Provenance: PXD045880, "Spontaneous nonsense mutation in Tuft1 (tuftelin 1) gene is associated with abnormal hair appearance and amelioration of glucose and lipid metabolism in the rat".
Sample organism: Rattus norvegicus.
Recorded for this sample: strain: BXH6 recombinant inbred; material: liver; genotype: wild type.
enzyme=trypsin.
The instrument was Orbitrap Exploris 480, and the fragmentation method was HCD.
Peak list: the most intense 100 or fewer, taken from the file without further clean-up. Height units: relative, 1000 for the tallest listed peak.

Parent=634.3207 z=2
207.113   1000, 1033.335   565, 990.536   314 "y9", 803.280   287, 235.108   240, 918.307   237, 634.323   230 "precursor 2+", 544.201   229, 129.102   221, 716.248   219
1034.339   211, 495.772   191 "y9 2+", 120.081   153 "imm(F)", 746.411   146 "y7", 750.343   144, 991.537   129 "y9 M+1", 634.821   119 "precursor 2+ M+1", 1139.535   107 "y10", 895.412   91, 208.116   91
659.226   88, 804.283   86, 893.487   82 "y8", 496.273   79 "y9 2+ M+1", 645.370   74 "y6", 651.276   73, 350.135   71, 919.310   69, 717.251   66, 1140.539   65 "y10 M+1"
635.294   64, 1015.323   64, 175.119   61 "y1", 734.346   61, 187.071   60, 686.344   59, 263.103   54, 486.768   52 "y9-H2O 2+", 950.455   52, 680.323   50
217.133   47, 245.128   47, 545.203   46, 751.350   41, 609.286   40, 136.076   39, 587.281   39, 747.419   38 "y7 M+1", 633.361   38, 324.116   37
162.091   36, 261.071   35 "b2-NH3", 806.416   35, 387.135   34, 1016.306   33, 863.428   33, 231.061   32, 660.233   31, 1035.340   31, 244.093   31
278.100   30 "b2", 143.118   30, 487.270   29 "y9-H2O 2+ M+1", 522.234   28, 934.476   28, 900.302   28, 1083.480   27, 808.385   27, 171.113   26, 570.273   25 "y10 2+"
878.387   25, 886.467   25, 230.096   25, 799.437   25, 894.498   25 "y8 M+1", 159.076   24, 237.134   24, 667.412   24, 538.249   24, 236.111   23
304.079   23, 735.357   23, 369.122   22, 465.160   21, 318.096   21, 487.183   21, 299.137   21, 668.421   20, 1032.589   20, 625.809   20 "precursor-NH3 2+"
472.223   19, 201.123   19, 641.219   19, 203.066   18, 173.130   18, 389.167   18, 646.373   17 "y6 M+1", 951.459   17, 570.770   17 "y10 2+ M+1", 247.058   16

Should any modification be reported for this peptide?
Yes. Reportable: methylthio (MMTS) blocking on C2.

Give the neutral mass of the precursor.
The value is 1266.627 Da, the product of (m/z − 1.00728) and 2.

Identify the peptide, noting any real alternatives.
- KC[Methylthio]PFTGNVSIR, 99%
Another precursor seems to contribute: GEGMSQAATIC[Methylthio]R (2+), giving 187.07 = b2, 244.09 = b3, 324.12 = y2, 538.25 = y4, 609.29 = y5, 680.32 = y6, 808.39 = y7, 895.41 = y8, 1083.48 = y10